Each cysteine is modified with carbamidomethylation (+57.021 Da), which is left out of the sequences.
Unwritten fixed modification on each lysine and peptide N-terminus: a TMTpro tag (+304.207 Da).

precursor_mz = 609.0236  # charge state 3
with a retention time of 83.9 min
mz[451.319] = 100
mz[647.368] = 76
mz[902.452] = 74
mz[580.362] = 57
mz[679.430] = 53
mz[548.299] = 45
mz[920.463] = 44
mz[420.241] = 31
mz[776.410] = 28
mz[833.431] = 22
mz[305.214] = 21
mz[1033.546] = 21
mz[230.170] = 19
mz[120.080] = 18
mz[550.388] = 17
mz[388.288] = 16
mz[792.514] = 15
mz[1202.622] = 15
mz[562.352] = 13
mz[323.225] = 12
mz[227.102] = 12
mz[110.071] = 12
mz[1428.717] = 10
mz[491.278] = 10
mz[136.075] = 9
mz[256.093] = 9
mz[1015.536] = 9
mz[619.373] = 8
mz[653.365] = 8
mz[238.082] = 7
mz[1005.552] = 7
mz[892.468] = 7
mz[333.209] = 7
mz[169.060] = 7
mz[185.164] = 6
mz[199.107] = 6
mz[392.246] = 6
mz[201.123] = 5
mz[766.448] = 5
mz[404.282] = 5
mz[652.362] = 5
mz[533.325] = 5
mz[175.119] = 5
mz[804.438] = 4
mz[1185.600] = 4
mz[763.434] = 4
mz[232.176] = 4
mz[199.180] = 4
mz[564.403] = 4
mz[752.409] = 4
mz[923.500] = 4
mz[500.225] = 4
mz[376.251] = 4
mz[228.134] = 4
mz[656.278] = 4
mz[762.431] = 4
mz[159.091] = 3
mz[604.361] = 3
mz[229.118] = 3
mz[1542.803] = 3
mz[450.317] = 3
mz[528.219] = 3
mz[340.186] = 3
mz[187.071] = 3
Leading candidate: N(deam)AGVEGSLIVEK
Assignment confidence: 0.99
Molecular formula: C68[13C]14H139N15[15N]4O26; Share of listed intensity explained: 71%; Backbone bonds with an ion: 11 of 11; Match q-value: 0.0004; Neutral mass: 1824.049 Da; Order not fixed by the main ion series: none
Matched peaks: int EG-H2O 169.060, int EG 187.071, int SL 201.123, int AGV 228.134, int VE 229.118, cleaved tag 305.214, a1 392.246, b1 420.241, y1 451.319, b2 491.278, b3 548.299, y2-H2O 562.352, y2 580.362, a4 619.373, b4 647.368, y3 679.430, b5 776.410, y4 792.514, b6 833.431, a7 892.468, b7-H2O 902.452, b7 920.463, a8 1005.552, b8-H2O 1015.536, b8 1033.546

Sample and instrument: The specimen is from Mus musculus. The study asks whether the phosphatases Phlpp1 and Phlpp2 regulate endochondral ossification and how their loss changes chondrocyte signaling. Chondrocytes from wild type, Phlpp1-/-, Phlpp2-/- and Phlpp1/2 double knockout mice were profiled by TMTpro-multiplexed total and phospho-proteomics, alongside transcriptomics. Conditions of this sample: material: chondrocytes; extract: total protein (unenriched); fraction: 09. Digested with trypsin. Spectra were acquired on Orbitrap Fusion Lumos.